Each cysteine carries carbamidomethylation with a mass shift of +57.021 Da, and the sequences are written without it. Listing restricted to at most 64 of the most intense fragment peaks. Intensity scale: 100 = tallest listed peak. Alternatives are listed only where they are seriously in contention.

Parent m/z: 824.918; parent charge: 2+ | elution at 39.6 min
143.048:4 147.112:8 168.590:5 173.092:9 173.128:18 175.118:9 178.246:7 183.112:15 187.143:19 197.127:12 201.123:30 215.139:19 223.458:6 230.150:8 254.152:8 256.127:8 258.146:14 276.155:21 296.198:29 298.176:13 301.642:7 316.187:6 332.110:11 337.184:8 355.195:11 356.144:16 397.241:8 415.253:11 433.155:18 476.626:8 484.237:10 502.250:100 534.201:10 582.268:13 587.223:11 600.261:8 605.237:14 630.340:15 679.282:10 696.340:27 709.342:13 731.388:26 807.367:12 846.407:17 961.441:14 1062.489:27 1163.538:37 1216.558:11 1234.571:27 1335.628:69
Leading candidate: VTITATTDDTKPEEK (99%)
Elemental formula: C69H117N17O29
Monoisotopic mass: 1647.8203 Da
Matched intensity: 80%
Cleavages seen: 12 of 14
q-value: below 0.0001
From protein: Uncharacterized protein (g.22145, A0A1B6GCI3)
Protein positions: 947-961
Observed mass: 1647.821 Da
Residues the ladder does not order: V1-T2, P12-E13
Assigned peaks:
502.250 y4
1335.628 y12
1163.538 y10
201.123 b2
296.198 b3-18
1062.489 y9
1234.571 y11
731.388 y6
276.155 y2
187.143 internal-TI-28
215.139 internal-TI
173.128 a2
433.155 internal-TTDD
846.407 y7
356.144 internal-PEE
630.340 y5
183.112 b2-18
961.441 y8
258.146 y2-18
298.176 internal-TIT-18
582.268 y10(2+)
197.127 internal-TI-18
415.253 b4
1216.558 y11-18
355.195 internal-KPE
332.110 internal-TDD
484.237 y4-18
173.092 internal-TA
397.241 b4-18
230.150 internal-TK
147.112 y1
337.184 internal-KPE-18
316.187 internal-TIT

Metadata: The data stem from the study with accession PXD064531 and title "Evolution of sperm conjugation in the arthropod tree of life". Conditions of this sample: organism: Cuerna striata; material: spermatostyles (pooled from several males); extract: SDS-PAGE gel slice, in-gel tryptic digest; fraction: gel slice 2. The proteins underwent trypsin digestion. The peptides were measured on Orbitrap Fusion Lumos.